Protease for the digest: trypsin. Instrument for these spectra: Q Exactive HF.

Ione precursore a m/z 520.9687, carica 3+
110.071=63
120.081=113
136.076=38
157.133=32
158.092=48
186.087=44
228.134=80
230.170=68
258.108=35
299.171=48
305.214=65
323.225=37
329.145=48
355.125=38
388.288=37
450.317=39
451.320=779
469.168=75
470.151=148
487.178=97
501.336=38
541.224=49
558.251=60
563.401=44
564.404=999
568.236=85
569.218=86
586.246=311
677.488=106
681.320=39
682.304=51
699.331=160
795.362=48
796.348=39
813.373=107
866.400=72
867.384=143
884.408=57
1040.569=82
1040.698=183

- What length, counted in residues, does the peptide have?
  Number of residues: 11.

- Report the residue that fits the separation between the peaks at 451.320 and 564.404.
  The peaks are 113.084 apart, matching leucine or isoleucine (L/I) with residue mass 113.084.

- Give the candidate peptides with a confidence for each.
  QENDVINAILK[+304.2071] [99%]

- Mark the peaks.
  158.09	internal-NA-CO
186.09	internal-NA
228.13	internal-IN
258.11	b2
299.17	internal-INA
305.21	tag ion
329.15	internal-NDV
355.13	b3-NH3
451.32	y1
469.17	b4-H2O
470.15	b4-NH3
487.18	b4
558.25	a5
564.40	y2
568.24	b5-H2O
569.22	b5-NH3
586.25	b5
677.49	y3
681.32	b6-H2O
682.30	b6-NH3
699.33	b6
795.36	b7-H2O
796.35	b7-NH3
813.37	b7
866.40	b8-H2O
867.38	b8-NH3
884.41	b8

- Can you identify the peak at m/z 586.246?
  The ion observed at m/z 586.246 is b5. It represents the first 5 residues (QENDV), charge 1+.

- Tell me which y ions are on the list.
  y1, y2 and y3.

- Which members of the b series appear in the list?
  b2, b4, b5, b6, b7 and b8.

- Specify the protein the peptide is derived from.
  Ral GTPase-activating protein subunit alpha-1 (Ralgapa1, O55007), residues 1716 to 1726.